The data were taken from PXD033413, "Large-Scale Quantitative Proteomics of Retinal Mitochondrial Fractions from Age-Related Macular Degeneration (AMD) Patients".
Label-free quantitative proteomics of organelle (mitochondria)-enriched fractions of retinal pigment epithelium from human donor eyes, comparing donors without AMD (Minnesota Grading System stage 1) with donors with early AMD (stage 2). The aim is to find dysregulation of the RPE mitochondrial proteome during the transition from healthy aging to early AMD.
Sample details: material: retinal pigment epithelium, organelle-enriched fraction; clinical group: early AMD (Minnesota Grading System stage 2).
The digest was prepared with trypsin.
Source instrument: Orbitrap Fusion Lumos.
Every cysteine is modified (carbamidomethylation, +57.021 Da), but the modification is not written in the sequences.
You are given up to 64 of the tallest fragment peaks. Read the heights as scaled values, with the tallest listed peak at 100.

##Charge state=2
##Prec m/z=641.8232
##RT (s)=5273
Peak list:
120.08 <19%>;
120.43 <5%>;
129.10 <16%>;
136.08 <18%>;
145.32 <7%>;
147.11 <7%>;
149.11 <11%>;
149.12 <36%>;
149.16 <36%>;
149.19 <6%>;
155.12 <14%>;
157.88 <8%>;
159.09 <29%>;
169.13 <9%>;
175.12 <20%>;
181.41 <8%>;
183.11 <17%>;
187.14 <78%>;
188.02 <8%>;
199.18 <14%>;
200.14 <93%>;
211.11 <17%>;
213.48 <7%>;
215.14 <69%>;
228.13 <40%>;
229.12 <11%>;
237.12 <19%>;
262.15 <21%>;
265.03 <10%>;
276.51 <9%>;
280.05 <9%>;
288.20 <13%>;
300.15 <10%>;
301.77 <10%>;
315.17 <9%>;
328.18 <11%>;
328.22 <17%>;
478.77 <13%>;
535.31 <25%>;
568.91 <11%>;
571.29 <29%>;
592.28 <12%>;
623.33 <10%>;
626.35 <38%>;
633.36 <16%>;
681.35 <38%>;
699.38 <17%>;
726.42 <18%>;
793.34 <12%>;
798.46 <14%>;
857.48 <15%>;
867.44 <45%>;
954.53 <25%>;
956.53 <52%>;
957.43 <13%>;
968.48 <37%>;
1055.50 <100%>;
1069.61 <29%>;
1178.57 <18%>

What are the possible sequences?
NLSTWYTELR
Confidence: 99%

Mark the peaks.
175.12 y1, 288.20 y2, 681.35 y5, 867.44 y6, 968.48 y7, 1055.50 y8, 228.13 b2, 315.17 b3, 211.11 b2-NH3, 200.14 a2, 136.08 imm Y, 159.09 imm W

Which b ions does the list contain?
b2 and b3.

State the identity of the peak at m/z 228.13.
m/z 228.13 is assigned as b2, that is, the first 2 residues (NL), charge 1+.

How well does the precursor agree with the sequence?
The m/z should be 641.8250 in theory, so the error is -2.7 ppm.

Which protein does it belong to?
Rab-like protein 2A (RABL2A, Q9UBK7), residues 111 to 120 (shared; other genes: 1).